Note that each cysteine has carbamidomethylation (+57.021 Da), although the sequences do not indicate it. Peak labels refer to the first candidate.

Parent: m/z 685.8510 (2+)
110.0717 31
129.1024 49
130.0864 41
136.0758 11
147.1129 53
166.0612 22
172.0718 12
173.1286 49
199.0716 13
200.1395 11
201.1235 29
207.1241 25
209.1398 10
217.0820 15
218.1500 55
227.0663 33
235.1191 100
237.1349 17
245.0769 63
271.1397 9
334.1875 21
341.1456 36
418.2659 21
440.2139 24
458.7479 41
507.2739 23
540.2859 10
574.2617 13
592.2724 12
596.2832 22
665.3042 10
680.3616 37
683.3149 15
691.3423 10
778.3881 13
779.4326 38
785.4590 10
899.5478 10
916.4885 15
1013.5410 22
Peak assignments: 147.1129 [y1], 218.1500 [y2], 418.2659 [y4], 680.3616 [y6], 779.4326 [y7], 916.4885 [y8], 458.7479 [y8^2], 1013.5410 [y9], 507.2739 [y9^2], 245.0769 [b2], 592.2724 [b5], 691.3423 [b6], 129.1024 [y1-H2O], 130.0864 [y1-NH3], 200.1395 [y2-H2O], 201.1235 [y2-NH3], 227.0663 [b2-H2O], 574.2617 [b5-H2O], 217.0820 [a2], 207.1241 [PH-CO internal], 209.1398 [HV-CO internal], 235.1191 [PH internal], 237.1349 [HV internal], 334.1875 [PHV internal], 596.2832 [PHVFD internal], 683.3149 [PHVFDS internal], 110.0717 [imm. H]
Match: EDIPHVFDSIAK
P(correct): 99%
Modified residues: none; Formula: C62H95N15O20; Theoretical neutral mass: 1369.6878 Da; Error: -0.2 ppm; Matched intensity: 78%; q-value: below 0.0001; Precursor neutral mass: 1369.687 Da; Stretches of unproven order: E1-D2, F7-D8, S9-I10

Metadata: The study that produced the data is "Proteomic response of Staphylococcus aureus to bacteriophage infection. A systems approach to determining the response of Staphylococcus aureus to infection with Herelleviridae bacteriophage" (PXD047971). Taxonomy: Staphylococcus aureus. Proteolysis was carried out with trypsin. Mass spectrometer: Q Exactive HF.